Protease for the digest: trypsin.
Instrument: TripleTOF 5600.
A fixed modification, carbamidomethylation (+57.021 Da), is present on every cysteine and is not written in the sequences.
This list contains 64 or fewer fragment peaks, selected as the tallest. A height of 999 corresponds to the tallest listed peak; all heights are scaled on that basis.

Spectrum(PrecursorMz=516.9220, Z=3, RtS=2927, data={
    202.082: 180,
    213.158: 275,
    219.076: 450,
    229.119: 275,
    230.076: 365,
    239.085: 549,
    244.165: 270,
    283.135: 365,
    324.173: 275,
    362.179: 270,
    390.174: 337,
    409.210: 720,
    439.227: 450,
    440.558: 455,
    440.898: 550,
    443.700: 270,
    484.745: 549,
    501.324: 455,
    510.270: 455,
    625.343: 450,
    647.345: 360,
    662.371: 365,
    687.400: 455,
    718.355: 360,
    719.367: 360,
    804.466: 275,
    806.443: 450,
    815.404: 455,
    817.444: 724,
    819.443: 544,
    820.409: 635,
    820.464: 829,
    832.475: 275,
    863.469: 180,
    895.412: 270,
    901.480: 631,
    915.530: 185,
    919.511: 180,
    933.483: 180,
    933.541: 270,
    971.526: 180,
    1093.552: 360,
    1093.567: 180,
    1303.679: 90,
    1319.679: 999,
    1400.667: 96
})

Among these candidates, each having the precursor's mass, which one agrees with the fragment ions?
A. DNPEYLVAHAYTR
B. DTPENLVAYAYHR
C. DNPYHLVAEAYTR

Choose A, DNPEYLVAHAYTR. The b and y ions that match come to 8 for A, 0 for B and 4 for C.

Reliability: secure, 99%
Assigned peaks:
- a2, 202.082
- b2, 230.076
- y5²⁺, 324.173
- y3, 439.227
- y4, 510.270
- y6, 718.355
- y7, 817.444
- y9, 1093.567
- y11, 1319.679